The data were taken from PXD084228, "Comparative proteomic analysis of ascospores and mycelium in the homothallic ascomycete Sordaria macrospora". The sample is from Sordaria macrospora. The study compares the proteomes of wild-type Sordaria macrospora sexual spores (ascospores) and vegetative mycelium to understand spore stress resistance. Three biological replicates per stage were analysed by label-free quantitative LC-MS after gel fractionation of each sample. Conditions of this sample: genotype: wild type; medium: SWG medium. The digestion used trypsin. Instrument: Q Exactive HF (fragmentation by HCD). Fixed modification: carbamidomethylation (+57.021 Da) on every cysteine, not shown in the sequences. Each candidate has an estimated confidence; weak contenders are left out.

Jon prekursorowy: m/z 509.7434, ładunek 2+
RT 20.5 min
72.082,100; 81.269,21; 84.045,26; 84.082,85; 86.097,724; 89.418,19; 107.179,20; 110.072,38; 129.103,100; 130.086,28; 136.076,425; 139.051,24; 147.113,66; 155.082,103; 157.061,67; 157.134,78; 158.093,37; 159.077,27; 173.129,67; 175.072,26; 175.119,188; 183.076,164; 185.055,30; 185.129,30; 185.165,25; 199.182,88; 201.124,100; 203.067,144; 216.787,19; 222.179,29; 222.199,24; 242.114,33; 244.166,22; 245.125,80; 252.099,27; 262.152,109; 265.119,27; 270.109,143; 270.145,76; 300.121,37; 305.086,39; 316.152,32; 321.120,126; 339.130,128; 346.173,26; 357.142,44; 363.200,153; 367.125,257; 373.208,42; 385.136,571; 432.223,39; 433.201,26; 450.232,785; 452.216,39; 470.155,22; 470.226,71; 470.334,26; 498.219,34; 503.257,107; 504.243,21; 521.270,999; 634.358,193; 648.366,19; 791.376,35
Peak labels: 175.12 y1 +R, 262.15 y2 +S, 363.20 y3 +T, 450.23 y4 +S, 521.27 y5 +A, 634.36 y6 +L, 183.08 b2 +(pyro)-QA, 270.11 b3 +S, 385.14 b4 +D, 498.22 b5 +L, 158.09 y1-NH3, 245.13 y2-NH3, 346.17 y3-NH3, 432.22 y4-H2O, 433.20 y4-NH3, 503.26 y5-H2O, 504.24 y5-NH3, 252.10 b3-H2O, 367.13 b4-H2O, 84.05 a1, 155.08 a2, 242.11 a3, 357.14 a4, 470.23 a5, 157.13 LA-CO internal, 159.08 AS internal, 175.07 SD-CO internal, 185.06 SD-H2O internal, 185.13 LA internal, 203.07 SD internal, 316.15 SDL internal, 373.21 LAST internal, 86.10 immonium L/I
Best match: (pyro)-QASDLASTSR - high, 99%
Modifications: cyclisation to pyroglutamate on the N-terminus
Formula: C40H67N13O18
Monoisotopic mass: 1017.4727 Da
Mass error: -0.4 ppm
Explained intensity: 73%
Source protein: PCI domain-containing protein (SMACR_04308, A0A8S9A2G9)
Protein positions: 47-56
Observed mass: 1017.472 Da
Order not fixed by the main ion series: Q1-A2